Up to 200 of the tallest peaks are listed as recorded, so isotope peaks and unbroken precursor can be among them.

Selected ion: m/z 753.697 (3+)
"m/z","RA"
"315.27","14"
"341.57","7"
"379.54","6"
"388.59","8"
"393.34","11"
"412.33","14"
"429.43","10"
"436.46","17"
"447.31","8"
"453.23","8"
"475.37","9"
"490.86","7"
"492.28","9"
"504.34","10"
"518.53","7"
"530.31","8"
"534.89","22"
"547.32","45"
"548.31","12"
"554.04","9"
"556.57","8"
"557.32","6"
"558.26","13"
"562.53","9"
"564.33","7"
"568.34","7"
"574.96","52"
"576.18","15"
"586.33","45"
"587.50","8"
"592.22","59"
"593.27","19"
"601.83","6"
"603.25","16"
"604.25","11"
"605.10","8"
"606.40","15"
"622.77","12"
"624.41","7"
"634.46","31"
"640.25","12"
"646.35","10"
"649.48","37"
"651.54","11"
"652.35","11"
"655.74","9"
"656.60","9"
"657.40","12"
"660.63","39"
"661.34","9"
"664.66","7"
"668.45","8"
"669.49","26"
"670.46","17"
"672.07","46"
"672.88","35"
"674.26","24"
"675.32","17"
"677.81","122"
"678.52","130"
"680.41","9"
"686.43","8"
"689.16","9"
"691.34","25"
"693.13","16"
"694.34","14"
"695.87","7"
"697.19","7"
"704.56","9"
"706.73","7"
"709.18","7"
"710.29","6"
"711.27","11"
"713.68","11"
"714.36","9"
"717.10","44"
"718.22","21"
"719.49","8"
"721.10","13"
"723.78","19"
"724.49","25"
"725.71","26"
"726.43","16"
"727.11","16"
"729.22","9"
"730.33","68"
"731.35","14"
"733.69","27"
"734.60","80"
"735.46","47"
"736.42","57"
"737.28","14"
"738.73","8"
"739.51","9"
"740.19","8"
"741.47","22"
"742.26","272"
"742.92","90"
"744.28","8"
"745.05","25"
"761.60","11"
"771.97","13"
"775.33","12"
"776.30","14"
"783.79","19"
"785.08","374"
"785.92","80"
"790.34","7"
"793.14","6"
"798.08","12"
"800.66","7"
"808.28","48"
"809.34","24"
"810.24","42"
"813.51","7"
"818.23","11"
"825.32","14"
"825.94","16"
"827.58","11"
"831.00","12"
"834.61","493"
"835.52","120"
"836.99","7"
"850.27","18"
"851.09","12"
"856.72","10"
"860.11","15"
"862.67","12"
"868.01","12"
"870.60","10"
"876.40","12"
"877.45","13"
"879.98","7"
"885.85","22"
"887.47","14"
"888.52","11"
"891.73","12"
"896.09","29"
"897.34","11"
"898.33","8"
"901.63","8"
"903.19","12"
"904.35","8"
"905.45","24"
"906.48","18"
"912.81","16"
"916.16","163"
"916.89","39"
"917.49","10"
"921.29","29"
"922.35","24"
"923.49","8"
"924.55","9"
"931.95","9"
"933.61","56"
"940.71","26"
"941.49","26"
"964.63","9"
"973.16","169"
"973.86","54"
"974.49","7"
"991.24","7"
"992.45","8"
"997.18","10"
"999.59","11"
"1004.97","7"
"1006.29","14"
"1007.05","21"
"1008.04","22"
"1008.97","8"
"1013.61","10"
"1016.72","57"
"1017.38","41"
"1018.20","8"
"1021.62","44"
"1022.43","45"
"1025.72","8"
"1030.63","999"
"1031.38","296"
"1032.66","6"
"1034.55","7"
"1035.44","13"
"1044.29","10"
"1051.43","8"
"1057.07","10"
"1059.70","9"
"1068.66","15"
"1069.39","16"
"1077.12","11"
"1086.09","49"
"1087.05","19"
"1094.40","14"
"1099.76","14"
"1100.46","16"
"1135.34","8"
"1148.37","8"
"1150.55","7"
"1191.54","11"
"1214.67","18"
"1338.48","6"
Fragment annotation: 634.46 -> y5 | 534.89 -> y9(2+) | 649.48 -> y11(2+) +ND | 734.60 -> y13(2+) +LG | 785.08 -> y14(2+) +T | 834.61 -> y15(2+) +V | 916.16 -> y16(2+) +Y | 973.16 -> y17(2+) +N | 1030.63 -> y18(2+) +D | 691.34 -> b6 | 674.26 -> b6-17 | 677.81 -> y12(2+) or b12(2+)
Sequences that fit:
#1 AQDNYVTLGNDYGLTPIC[Methylthio]KK 0.99
Chemical formula: C98H155N25O32S2
Explained intensity: 39%
Cleavages seen: 9 of 19
Taxon: Bemisia tabaci
Precursor neutral mass: 2258.069 Da
Residues whose order the peaks leave open: A1-Q2, L8-G9, N10-D11, Y12-T15, P16-K20

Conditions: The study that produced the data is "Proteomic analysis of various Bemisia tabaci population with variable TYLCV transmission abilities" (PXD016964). The sample derives from Bemisia tabaci. Recorded for this sample: material: whole adult insects; medium: cotton seedlings. Enzymatic digestion was performed using trypsin. The peptides were measured on LTQ Orbitrap Velos. The fragment scans are low resolution (about ±0.5 m/z).